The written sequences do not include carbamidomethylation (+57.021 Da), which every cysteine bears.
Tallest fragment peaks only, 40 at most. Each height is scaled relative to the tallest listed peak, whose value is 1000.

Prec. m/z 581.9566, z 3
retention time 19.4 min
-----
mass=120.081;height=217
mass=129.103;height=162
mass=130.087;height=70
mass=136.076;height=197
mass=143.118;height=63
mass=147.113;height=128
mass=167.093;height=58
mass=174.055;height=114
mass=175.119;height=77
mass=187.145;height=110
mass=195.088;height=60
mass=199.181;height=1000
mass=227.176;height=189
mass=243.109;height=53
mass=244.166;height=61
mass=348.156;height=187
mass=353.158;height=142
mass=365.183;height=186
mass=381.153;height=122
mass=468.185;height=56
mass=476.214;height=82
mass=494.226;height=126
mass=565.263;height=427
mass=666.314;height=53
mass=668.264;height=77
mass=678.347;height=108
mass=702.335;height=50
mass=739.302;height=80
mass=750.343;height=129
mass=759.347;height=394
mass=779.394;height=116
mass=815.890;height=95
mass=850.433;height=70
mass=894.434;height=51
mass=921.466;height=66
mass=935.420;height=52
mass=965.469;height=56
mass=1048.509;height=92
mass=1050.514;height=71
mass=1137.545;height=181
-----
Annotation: y1 at 147.113; y2 at 365.183; y3 at 494.226; y4 at 565.263; y5 at 678.347; y6 at 779.394; y7 at 850.433; y8 at 921.466; y9 at 1050.514; y10 at 1137.545; y12++ at 666.314; y14++ at 759.347; y15++ at 815.890; b2 at 227.176; b9 at 894.434; b10 at 965.469; y1-H2O at 129.103; y1-NH3 at 130.087; y2-NH3 at 348.156; y3-H2O at 476.214; y14-H2O++ at 750.343; b11-H2O at 1048.509; a2 at 199.181; GH-CO internal at 167.093; GH internal at 195.088; AGHS internal at 353.158; DAGH internal at 381.153
Proposed peptides:
  LIDAGHSEAATIAEW(diox)K (0.90)
Formula: C76H118N20O27 | Calculated monoisotopic mass: 1742.8475 Da | Matched intensity: 79% | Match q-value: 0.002 | Source protein: Spectrin beta chain, erythrocytic (SPTB, P11277) | Species: Homo sapiens | Measured neutral mass: 1742.848 Da | Residues whose order the peaks leave open: D3-A4, G5-H6

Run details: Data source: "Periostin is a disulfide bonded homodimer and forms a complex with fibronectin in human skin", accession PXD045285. The biological material was derived from Homo sapiens. The protein sample was treated with trypsin for digestion. Which instrument and fragmentation? Orbitrap Eclipse and HCD.